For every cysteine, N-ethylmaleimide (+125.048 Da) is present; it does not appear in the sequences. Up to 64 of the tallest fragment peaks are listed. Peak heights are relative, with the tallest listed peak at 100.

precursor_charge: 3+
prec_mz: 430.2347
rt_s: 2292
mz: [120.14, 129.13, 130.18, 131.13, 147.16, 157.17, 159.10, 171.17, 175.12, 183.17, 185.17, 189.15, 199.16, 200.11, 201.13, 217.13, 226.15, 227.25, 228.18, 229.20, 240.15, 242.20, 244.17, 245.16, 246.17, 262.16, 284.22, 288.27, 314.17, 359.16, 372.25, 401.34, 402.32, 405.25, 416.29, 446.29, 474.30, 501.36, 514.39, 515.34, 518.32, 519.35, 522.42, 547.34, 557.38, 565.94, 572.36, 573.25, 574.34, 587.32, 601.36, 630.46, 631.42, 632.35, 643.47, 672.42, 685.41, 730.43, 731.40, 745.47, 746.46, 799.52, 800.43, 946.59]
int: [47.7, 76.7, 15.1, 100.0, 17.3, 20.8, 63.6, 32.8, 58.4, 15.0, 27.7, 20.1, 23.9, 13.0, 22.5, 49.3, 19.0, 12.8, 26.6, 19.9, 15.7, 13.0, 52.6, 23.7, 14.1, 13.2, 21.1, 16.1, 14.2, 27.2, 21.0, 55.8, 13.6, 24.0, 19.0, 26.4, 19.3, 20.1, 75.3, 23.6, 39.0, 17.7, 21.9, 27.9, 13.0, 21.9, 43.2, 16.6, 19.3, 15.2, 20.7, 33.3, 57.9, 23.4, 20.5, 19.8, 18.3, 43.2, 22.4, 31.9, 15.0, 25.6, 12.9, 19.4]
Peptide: SASPFNLAEKPK
Assignment confidence: fairly high
Calculated mass: 1287.6823 Da | Error: -0.0 ppm | Bonds covered: 11 of 11 | Precursor neutral mass: 1287.682 Da | Stretches of unproven order: none
Fragment assignments: imm(F) (120.14), y1-18 (129.13), a2 (131.13), y1 (147.16), b2 (159.10), y2-18 (226.15), b3-18 (228.18), y2 (244.17), b7^2+ (359.16), y3 (372.25), y11^3+ (401.34), y4 (501.36), b10-18^2+ (514.39), y9^2+ (522.42), y10^2+ (565.94), y5 (572.36), y5 M+1 (573.25), y11^2+ (601.36), y6 (685.41), y7 (799.52), y7 M+1 (800.43), y8 (946.59)

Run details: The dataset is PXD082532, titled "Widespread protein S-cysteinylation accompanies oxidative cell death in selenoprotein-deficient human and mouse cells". Species in the dataset: Homo sapiens and Mus musculus. Digestion enzyme: trypsin. Spectra were acquired by HCD fragmentation; the instrument was Orbitrap Fusion Lumos. Fragment masses are of low resolution, good to about 0.5 m/z.